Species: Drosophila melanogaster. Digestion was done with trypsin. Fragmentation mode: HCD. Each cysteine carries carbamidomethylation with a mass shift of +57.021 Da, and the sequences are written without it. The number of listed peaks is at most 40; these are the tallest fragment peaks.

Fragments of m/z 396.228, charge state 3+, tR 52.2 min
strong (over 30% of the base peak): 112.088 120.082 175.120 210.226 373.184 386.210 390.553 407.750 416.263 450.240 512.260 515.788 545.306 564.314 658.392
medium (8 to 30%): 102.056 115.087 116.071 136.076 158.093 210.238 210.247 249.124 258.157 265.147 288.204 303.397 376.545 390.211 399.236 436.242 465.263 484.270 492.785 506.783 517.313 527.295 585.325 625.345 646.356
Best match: RTDRLEQLR, probability 99%
PTMs: none
Matched intensity: 69%
Bonds covered: 8 of 8
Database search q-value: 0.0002
Precursor neutral mass: 1185.662 Da
Order not shown by the fragments: none
Assignments:
102.056,imm. E
112.088,imm. R-NH3
158.093,y1-NH3+
175.120,y1+
258.157,b2+
265.147,b4++
288.204,y2+
373.184,b3+
386.210,b6++
390.553,precursor-NH3+++
399.236,y3-NH3+
407.750,y6++
416.263,y3+
450.240,b7++
465.263,y7++
506.783,b8++
512.260,b4-NH3+
515.788,y8++
527.295,y4-H2O+
545.306,y4+
625.345,b5-NH3+
658.392,y5+